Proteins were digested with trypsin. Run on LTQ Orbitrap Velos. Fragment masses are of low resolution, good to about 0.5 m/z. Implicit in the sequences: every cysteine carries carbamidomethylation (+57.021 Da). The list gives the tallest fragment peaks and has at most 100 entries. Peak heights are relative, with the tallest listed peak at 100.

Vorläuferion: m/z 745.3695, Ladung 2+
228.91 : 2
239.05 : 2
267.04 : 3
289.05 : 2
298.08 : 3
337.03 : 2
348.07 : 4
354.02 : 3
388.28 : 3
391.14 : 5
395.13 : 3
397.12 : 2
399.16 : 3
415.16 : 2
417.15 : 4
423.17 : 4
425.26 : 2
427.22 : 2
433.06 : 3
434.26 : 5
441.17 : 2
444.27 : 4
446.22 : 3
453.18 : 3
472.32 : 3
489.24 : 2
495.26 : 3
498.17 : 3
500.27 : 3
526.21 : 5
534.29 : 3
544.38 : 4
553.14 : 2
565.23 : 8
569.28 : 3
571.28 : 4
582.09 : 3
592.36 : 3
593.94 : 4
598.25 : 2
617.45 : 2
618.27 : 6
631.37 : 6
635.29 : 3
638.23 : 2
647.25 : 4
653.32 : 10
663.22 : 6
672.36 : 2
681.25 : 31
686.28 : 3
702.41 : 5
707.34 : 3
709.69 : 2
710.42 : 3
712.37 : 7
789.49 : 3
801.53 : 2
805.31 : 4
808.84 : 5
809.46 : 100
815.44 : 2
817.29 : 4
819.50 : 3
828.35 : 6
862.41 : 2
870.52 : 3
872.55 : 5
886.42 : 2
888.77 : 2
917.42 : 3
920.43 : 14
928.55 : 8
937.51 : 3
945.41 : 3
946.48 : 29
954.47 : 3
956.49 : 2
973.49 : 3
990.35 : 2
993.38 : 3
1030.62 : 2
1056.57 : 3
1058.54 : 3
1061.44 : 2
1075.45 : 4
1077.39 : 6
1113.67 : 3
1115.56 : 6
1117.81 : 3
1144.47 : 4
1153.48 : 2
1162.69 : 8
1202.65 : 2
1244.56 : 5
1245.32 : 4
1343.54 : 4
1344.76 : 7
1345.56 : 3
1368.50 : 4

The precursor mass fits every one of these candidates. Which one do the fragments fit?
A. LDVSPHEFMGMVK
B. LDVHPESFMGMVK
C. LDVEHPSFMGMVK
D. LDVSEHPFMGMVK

LDVSEHPFMGMVK, choice D. How many b and y ions match? 15 for A, 13 for B, 13 for C and 18 for D.

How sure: confident
Interpreted peaks: 434.26 [y4]; 565.23 [y5]; 712.37 [y6]; 809.46 [y7]; 946.48 [y8]; 1075.45 [y9]; 1162.69 [y10]; 415.16 [b4]; 544.38 [b5]; 681.25 [b6]; 1056.57 [b9]; 1343.54 [b12]; 1058.54 [y9-NH3]; 526.21 [b5-H2O]; 653.32 [a6]